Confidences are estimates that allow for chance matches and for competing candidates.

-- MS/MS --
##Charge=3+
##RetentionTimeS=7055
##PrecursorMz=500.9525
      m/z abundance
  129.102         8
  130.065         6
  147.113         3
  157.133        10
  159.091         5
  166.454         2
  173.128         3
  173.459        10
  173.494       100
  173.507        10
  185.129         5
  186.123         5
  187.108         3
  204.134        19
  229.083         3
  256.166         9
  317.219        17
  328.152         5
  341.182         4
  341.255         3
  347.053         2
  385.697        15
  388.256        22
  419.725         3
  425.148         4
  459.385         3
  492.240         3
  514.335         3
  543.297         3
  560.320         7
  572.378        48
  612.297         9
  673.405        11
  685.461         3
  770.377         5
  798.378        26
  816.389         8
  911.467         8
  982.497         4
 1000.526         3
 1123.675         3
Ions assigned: 147.113 y1 +K | 204.134 y2 +G | 317.219 y3 +I | 388.256 y4 +A | 572.378 y6 +AL | 685.461 y7 +L | 816.389 b7 | 129.102 y1-H2O | 186.123 y2-H2O | 187.108 y2-NH3 | 612.297 b6-H2O | 798.378 b7-H2O | 911.467 b8-H2O | 982.497 b9-H2O | 157.133 int. LA-CO | 185.129 int. LA | 256.166 int. ALA | 543.297 int. LKDW | 159.091 Imm-W
Call: EGSLKDWLALAIGK
Probability correct: 99%
Calculated monoisotopic mass: 1499.8348 Da
Backbone bonds with an ion: 6 of 13
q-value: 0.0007
Protein: Elongation factor Ts, mitochondrial (TSFM, A0A8D1KUS8)

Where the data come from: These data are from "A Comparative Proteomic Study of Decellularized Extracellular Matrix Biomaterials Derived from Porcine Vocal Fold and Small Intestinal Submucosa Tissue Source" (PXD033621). The sample comes from Sus scrofa. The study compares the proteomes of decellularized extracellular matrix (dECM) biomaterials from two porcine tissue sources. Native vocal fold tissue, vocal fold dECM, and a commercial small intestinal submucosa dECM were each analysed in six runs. The proteins underwent trypsin digestion. Data were collected on Orbitrap Fusion.